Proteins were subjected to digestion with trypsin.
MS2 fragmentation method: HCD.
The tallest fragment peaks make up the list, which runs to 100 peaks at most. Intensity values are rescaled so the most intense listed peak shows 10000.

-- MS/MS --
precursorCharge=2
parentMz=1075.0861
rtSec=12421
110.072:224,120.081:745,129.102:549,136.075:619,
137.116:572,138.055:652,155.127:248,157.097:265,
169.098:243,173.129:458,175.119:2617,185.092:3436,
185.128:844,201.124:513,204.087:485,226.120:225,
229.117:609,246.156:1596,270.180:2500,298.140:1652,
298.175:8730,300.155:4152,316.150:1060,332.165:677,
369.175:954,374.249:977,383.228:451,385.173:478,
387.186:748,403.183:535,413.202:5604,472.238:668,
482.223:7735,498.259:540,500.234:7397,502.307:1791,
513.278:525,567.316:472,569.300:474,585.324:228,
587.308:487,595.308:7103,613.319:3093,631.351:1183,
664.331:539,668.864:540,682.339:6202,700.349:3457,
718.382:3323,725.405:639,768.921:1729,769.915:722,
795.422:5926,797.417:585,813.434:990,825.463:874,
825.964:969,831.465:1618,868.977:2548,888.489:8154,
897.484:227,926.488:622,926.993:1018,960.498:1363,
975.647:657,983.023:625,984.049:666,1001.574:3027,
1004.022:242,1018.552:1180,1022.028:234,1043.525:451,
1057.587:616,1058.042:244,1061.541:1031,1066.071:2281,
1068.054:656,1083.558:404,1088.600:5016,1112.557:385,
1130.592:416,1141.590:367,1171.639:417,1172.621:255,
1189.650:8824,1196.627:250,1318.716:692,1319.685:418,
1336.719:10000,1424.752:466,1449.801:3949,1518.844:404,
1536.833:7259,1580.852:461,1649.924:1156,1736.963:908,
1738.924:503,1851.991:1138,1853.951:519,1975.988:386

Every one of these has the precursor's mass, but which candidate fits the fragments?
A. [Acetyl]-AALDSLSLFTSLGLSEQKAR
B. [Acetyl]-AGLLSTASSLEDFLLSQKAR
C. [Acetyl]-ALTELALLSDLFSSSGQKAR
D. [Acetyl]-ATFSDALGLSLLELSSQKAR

A, namely [Acetyl]-AALDSLSLFTSLGLSEQKAR. b and y ion matches: 33 for A, 6 for B, 5 for C and 5 for D.

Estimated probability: 0.99
Fragment ions: y1 = 175.12, y2 = 246.16, y3 = 374.25, y4 = 502.31, y5 = 631.35, y6 = 718.38, y7 = 831.47, y8 = 888.49, y9 = 1001.57, y10 = 1088.60, y11 = 1189.65, y12 = 1336.72, y12++ = 668.86, y13 = 1449.80, y13++ = 725.41, y14 = 1536.83, y14++ = 768.92, y15 = 1649.92, y15++ = 825.46, y16 = 1736.96, y16++ = 868.98, y17 = 1851.99, y17++ = 926.49, y19++ = 1018.55, b2 = 185.09, b3 = 298.18, b4 = 413.20, b5 = 500.23, b6 = 613.32, b7 = 700.35, b8 = 813.43, b9 = 960.50, b10 = 1061.54, y11-H2O = 1171.64, y11-NH3 = 1172.62, y12-H2O = 1318.72, y12-NH3 = 1319.69, b5-H2O = 482.22, b6-H2O = 595.31, b7-H2O = 682.34, b8-H2O = 795.42, a2 = 157.10, a3 = 270.18, a5 = 472.24, a6 = 585.32, precursor-H2O++ = 1066.07, internal-SL-CO = 173.13, internal-AL = 185.13, internal-SL = 201.12, internal-LD = 229.12, internal-LDS-H2O = 298.14, internal-ALD = 300.16, internal-LDS = 316.15, internal-ALDS = 387.19, internal-DSLS = 403.18, immonium F = 120.08, y15++ isotope = 825.96, y17++ isotope = 926.99